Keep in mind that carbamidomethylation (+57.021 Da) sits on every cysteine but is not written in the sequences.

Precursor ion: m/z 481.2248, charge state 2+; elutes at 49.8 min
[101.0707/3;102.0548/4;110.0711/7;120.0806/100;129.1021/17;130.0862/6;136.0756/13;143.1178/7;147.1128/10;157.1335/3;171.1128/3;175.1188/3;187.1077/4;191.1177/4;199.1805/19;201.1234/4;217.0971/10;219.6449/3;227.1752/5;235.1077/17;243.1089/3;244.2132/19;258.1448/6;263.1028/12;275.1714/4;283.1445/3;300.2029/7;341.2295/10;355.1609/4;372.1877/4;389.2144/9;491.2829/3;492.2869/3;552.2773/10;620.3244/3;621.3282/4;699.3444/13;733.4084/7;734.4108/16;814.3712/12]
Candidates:
#1 FDFYNQK, 99%
Mods: none | Elemental formula: C46H60N10O13 | Calculated monoisotopic mass: 960.4341 Da | Error: +1.0 ppm | Explained intensity: 61% | Protein's organism: Entamoeba histolytica | Measured neutral mass: 960.435 Da
Assigned peaks: 120.08: immonium F; 129.10: y1-H2O; 235.11: a2; 136.08: immonium Y; 699.34: y5; 814.37: y6; 263.10: b2; 147.11: y1; 552.28: y4; 389.21: y3; 258.14: y2-NH3; 130.09: y1-NH3; 275.17: y2; 372.19: y3-NH3; 101.07: immonium Q; 243.11: int. NQ

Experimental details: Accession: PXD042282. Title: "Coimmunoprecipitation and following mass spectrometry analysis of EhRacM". Source species: Entamoeba histolytica HM-1:IMSS. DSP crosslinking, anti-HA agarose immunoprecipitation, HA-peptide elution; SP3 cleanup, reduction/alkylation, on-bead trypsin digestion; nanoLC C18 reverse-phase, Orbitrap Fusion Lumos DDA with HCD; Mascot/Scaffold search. The peptides result from digestion with trypsin. The instrument in this experiment was Orbitrap Fusion Lumos.